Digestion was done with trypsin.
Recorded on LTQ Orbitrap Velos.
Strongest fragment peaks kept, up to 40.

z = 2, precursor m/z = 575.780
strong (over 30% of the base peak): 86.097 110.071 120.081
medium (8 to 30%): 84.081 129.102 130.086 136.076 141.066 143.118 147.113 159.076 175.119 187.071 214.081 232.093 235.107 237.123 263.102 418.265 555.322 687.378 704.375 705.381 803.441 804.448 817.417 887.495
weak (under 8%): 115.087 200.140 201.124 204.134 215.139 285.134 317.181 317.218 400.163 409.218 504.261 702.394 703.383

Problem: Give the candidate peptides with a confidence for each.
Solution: ADFDFHTGLK (firm)

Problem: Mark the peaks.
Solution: immonium K-NH3 at 84.081; immonium L/I at 86.097; immonium H at 110.071; immonium F at 120.081; y1-H2O at 129.102; y1-NH3 at 130.086; y1 at 147.113; a2 at 159.076; b2 at 187.071; internal-DF-CO at 235.107; internal-DF at 263.102; internal-FH at 285.134; y3 at 317.218; internal-DFH at 400.163; y7++ at 409.218; y4 at 418.265; y5 at 555.322; y6 at 702.394; y7 at 817.417

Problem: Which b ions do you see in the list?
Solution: b2.

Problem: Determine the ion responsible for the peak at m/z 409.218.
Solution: m/z 409.218 is due to y7++, that is, the last 7 residues (DFHTGLK), charge 2+.